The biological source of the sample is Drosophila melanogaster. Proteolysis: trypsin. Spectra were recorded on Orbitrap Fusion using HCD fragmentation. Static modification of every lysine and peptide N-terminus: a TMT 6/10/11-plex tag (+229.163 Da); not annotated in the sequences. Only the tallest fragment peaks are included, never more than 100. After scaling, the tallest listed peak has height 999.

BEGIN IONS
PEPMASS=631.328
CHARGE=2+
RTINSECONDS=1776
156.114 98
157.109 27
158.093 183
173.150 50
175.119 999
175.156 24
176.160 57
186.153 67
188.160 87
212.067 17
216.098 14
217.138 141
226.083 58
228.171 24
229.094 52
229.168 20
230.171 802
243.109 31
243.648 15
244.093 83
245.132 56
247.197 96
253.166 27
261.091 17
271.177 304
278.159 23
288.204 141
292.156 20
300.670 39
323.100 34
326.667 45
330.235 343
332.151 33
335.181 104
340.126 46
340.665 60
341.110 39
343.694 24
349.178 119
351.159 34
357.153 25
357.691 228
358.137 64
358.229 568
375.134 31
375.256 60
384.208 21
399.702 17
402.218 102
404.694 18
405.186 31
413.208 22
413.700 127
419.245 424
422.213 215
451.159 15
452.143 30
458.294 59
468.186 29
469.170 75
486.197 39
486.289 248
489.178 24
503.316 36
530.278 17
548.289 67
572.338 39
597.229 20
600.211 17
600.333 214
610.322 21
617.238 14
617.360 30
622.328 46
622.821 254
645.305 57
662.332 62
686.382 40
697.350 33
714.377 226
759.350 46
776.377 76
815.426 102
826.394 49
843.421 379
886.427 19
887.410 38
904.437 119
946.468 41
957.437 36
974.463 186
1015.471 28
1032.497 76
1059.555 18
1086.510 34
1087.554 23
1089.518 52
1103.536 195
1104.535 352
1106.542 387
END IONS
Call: QQNNEMLR
P(correct): 99%
PTMs: only the fixed ones
Elemental formula: C48[13C]4H89N16[15N]O17S
Theoretical neutral mass: 1260.6448 Da
Cleavages seen: 7 of 7
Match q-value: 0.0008
Source protein: Alpha-actinin, sarcomeric (Actn, P18091)
Location: 657-664
Organism: Drosophila melanogaster
Order not shown by the fragments: none
Matched peaks:
- y1-H2O, 157.109
- y1-NH3, 158.093
- y1, 175.119
- internal NE-CO, 216.098
- internal ML-CO, 217.138
- internal NE-H2O, 226.083
- internal NN, 229.094
- intact tag, 230.171
- internal QN, 243.109
- internal NE, 244.093
- internal ML, 245.132
- internal EM, 261.091
- y2-NH3, 271.177
- y2, 288.204
- a1, 330.235
- internal NNE-H2O, 340.126
- internal QNN, 357.153
- internal NNE, 358.137
- b1, 358.229
- internal NEM, 375.134
- y3-NH3, 402.218
- y3, 419.245
- a2, 458.294
- internal QNNE, 486.197
- b2, 486.289
- internal NNEM, 489.178
- y4-H2O, 530.278
- y4, 548.289
- a3, 572.338
- b3, 600.333
- prec-H2O++, 622.328
- prec-NH3++, 622.821
- y5-NH3, 645.305
- y5, 662.332
- a4, 686.382
- b4-NH3, 697.350
- b4, 714.377
- y6-NH3, 759.350
- y6, 776.377
- a5, 815.426
- b5-NH3, 826.394
- b5, 843.421
- y7-H2O, 886.427
- y7-NH3, 887.410
- y7, 904.437
- a6, 946.468
- b6-NH3, 957.437
- b6, 974.463
- a7, 1059.555
- b7, 1087.554